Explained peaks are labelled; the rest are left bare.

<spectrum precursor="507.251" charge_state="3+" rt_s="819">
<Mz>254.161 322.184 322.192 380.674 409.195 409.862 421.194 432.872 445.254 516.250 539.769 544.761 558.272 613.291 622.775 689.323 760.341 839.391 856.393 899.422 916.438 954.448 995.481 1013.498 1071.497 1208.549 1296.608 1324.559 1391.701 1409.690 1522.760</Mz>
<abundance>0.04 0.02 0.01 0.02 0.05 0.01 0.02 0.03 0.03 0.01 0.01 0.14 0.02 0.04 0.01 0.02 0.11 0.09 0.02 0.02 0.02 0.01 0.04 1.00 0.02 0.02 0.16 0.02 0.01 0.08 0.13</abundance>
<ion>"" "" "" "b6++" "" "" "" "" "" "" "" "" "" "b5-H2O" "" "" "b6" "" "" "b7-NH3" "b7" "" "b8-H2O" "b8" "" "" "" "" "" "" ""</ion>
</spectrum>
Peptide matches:
#1 (+42.01)-M(+15.99)LGRDERPC(+57.02)VTK (prob. 90%)
Mods: acetylation on the N-terminus, oxidation on M1 and carbamidomethylation on C9; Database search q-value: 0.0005; Protein: Uncharacterized protein (CCNA_00643, A0A0H3C487); Position in protein: 1-12; Organism: Caulobacter vibrioides; Residues whose order the peaks leave open: M1-E6, C9-K12

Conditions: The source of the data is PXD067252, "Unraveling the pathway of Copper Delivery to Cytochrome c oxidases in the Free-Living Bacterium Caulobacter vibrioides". Sample from Caulobacter vibrioides NA1000. Conditions of this sample: strain: NA1000; material: whole cells. Digestion: trypsin. Acquisition was done on timsTOF Pro.